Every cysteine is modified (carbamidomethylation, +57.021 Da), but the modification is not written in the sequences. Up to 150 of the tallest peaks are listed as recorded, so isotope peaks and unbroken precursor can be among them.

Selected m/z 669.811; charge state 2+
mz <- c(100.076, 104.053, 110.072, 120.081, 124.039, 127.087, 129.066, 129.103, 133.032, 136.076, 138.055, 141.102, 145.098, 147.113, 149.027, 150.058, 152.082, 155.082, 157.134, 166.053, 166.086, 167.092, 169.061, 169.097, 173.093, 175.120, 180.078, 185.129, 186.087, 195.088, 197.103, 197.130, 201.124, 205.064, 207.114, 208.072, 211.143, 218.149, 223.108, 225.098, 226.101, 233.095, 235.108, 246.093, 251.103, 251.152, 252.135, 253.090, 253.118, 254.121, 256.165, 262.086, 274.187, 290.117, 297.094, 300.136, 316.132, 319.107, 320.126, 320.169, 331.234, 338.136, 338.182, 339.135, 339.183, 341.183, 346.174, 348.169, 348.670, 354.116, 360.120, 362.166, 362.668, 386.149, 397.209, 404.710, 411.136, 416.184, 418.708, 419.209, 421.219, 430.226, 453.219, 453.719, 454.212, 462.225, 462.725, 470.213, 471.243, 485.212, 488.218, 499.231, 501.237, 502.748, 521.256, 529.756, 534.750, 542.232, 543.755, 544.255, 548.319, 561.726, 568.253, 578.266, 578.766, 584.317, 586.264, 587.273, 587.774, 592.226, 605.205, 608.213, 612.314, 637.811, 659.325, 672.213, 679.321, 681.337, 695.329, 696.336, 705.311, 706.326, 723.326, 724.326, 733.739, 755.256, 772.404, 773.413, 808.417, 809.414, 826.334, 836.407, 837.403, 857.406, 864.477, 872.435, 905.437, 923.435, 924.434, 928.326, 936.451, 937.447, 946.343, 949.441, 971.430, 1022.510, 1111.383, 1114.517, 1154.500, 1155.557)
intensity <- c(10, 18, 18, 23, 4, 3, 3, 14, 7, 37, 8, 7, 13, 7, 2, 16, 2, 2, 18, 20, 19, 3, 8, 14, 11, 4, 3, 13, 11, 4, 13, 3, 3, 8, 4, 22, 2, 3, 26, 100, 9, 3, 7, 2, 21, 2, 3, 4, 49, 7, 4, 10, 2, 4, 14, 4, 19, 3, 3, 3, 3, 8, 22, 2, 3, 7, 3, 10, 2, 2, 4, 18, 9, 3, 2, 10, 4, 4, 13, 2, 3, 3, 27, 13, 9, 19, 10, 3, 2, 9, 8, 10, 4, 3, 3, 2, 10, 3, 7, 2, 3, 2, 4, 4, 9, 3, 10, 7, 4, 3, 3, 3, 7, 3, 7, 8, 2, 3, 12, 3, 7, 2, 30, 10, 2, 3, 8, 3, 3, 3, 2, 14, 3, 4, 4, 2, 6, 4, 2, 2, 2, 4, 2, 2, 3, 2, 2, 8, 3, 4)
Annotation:
m/z 104.053: imm M
m/z 110.072: imm H
m/z 120.081: imm F
m/z 136.076: imm Y
m/z 166.086: y1
m/z 167.092: y1+i
m/z 197.103: a2
m/z 201.124: internal IS
m/z 223.108: internal SY-CO
m/z 225.098: b2
m/z 226.101: b2+i
m/z 235.108: y2-H2O
m/z 251.103: internal SY
m/z 251.152: internal HL
m/z 253.118: y2
m/z 254.121: y2+i
m/z 320.126: internal SYS-H2O
m/z 320.169: b3-H2O
m/z 338.136: internal SYS
m/z 338.182: b3
m/z 339.183: b3+i
m/z 362.166: b6²⁺
m/z 362.668: b6²⁺+i
m/z 386.149: internal M[+15.9949]TH
m/z 416.184: y3
m/z 418.708: b7²⁺
m/z 419.209: b7²⁺+i
m/z 421.219: b4-CH4SO
m/z 453.219: b8-H2O²⁺
m/z 453.719: b8-H2O²⁺+i
m/z 462.225: b8²⁺
m/z 462.725: b8²⁺+i
m/z 485.212: b4
m/z 499.231: internal HLM[+15.9949]T
m/z 534.750: b9-H2O²⁺
m/z 543.755: b9²⁺
m/z 544.255: b9²⁺+i
m/z 568.253: b5-H2O
m/z 578.266: b10-H2O²⁺
m/z 586.264: b5
m/z 637.811: p-CH4SO²⁺
m/z 659.325: b6-CH4SO
m/z 695.329: a6
m/z 696.336: a6+i
m/z 705.311: b6-H2O
m/z 723.326: b6
m/z 724.326: b6+i
m/z 808.417: a7
m/z 809.414: a7+i
m/z 836.407: b7
m/z 837.403: b7+i
m/z 905.437: b8-H2O
m/z 923.435: b8
m/z 924.434: b8+i
m/z 937.447: y8-CH4SO
m/z 1022.510: b9-CH4SO
m/z 1114.517: y9
Proposed peptide: SHLM[+15.9949]THISYSF 99%
PTMs: oxidation on M4; Chemical formula: C60H87N15O18S; Monoisotopic mass: 1337.6074 Da; Cleavages seen: 9 of 10; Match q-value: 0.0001

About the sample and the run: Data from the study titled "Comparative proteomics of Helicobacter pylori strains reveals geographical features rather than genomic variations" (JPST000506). Proteolytic enzyme: trypsin.